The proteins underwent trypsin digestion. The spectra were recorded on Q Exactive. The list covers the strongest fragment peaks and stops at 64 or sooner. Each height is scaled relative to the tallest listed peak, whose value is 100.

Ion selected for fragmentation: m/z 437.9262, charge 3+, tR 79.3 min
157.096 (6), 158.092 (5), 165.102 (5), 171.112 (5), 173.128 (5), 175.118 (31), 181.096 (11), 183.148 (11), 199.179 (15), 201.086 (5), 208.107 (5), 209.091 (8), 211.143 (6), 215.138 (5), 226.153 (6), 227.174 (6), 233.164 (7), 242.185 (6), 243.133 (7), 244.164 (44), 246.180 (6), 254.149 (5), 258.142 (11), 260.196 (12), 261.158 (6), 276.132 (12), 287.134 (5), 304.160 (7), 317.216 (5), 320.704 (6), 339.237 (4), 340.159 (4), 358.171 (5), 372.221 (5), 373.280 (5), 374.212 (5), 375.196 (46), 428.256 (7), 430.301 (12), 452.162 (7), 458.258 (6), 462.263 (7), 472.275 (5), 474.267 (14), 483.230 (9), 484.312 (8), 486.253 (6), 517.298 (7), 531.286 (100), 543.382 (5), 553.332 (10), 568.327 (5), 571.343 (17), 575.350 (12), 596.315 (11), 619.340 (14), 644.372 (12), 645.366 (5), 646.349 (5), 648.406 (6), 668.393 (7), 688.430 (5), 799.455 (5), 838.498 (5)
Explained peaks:
m/z 175.118: y1 +R
m/z 304.160: y2 +E
m/z 375.196: y3 +A
m/z 474.267: y4 +V
m/z 531.286: y5 +G
m/z 644.372: y6 +L
m/z 242.185: b2 +LK
m/z 484.312: b4 +LE
m/z 571.343: b5 +S
m/z 668.393: b6 +P
m/z 838.498: b8 +LG
m/z 158.092: y1-NH3
m/z 287.134: y2-NH3
m/z 358.171: y3-NH3
m/z 553.332: b5-H2O
m/z 157.096: int(GV)
m/z 171.112: int(LG)
m/z 183.148: int(PL-CO)
m/z 201.086: int(AE)
m/z 211.143: int(PL)
m/z 215.138: int(LE-CO)
m/z 243.133: int(LE)
m/z 458.258: int(KLES)
Proposed peptide: LKLESPLGVAER (confidence 0.99)
Modified residues: none | Calculated mass: 1310.7558 Da | Mass error: +0.7 ppm | Cleavages seen: 9 of 11 | Neutral mass: 1310.757 Da | Residues whose order the peaks leave open: L1-K2, L3-E4